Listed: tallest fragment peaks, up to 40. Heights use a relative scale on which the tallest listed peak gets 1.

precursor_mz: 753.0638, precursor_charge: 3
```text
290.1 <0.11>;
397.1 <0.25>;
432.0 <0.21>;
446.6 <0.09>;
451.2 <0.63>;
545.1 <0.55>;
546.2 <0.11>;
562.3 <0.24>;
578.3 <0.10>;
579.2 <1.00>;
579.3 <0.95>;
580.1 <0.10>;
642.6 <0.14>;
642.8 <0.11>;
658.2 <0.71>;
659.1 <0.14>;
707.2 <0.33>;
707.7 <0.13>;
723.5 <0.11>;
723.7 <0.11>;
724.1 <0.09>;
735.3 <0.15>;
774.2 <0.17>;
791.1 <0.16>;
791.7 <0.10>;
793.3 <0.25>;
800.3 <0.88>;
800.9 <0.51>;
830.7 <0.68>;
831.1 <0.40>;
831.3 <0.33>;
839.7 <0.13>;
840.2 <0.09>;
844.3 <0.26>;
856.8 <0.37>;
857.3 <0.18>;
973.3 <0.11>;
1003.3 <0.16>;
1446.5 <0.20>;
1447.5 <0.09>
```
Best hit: [Acetyl]-MEELIWEQYTVTLQK[TMTpro]
Est. probability: 99%
PTMs: acetylation on the N-terminus and a TMTpro tag on K15
Calculated monoisotopic mass: 2256.1673 Da
Precursor mass error: +1.0 ppm
Intensity explained: 68%
Bonds covered: 9 of 14
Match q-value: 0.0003
Order not shown by the fragments: M1-E3, Q8-T10, T12-L13
Peak labels: y2++ (290.1) | y4++ (397.1) | b3 (432.0) | y5++ (446.6) | y1 (451.2) | b4 (545.1) | b4 isotope (546.2) | y2-NH3 (562.3) | y2 (579.2) | y8++ (642.6) | b5 (658.2) | b5 isotope (659.1) | y9++ (707.2) | b11-H2O++ (723.7) | b12-H2O++ (774.2) | y4 (793.3) | y10++ (800.3) | b13-H2O++ (830.7) | b13++ (839.7) | b6 (844.3) | y11++ (856.8) | b7 (973.3) | b11-H2O (1446.5) | b11-H2O isotope (1447.5)

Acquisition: In terms of species, the sample is from Homo sapiens. Proteins were cut into peptides with trypsin. Fragment spectra were generated by CID and measured on Orbitrap Fusion Lumos. Fragments were measured at unit resolution, so match them within 0.5 m/z.